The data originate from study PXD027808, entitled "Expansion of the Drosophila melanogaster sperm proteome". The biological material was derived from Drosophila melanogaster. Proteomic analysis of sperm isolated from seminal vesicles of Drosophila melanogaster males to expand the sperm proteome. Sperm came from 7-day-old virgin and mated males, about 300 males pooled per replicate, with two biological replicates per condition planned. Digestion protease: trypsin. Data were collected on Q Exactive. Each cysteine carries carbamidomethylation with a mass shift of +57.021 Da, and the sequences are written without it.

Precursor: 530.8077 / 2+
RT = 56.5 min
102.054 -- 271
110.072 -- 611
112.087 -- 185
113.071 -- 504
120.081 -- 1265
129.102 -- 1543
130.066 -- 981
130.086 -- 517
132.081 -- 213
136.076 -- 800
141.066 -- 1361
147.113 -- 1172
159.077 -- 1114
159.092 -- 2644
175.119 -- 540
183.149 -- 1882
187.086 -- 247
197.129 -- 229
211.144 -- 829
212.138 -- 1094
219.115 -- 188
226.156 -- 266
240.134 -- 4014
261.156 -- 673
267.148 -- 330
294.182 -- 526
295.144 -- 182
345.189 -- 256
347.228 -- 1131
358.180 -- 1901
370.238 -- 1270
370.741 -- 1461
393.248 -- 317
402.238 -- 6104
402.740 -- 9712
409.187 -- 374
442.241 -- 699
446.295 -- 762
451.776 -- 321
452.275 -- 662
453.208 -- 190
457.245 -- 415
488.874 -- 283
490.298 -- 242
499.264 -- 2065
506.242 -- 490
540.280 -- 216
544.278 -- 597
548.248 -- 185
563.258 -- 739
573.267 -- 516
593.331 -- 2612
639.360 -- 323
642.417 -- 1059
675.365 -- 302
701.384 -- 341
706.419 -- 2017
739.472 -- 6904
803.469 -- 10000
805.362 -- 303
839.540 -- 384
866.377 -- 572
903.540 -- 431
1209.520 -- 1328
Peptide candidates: {"GTVPLM(ox)VSLK": "99%"}
PTMs: oxidation on M6; Monoisotopic mass: 1059.5998 Da; Mass error: +1.0 ppm; Share of listed intensity explained: 55%; Bond coverage: 7 of 9; Neutral mass: 1059.601 Da
Fragment annotation: 129.102 y1-H2O | 130.086 y1-NH3 | 141.066 b2-H2O | 147.113 y1 | 159.077 b2 | 240.134 b3-H2O | 347.228 y3 | 358.180 PLM(ox) internal | 370.238 y7-CH4SO++ | 402.238 y7++ | 446.295 y4 | 451.776 y8++ | 457.245 VPLM(ox) internal | 544.278 PLM(ox)VS internal | 593.331 y5 | 642.417 y6-CH4SO | 706.419 y6 | 739.472 y7-CH4SO | 803.469 y7
Likely also present: KPDPSGHM(ox)VEDYWGPSM(ox)R/4 at m/z 530.98, with 175.119 y1 | 226.156 b2 | 409.187 y3 | 506.242 y4 | 563.258 y5 | 866.377 b8 | 1209.520 b11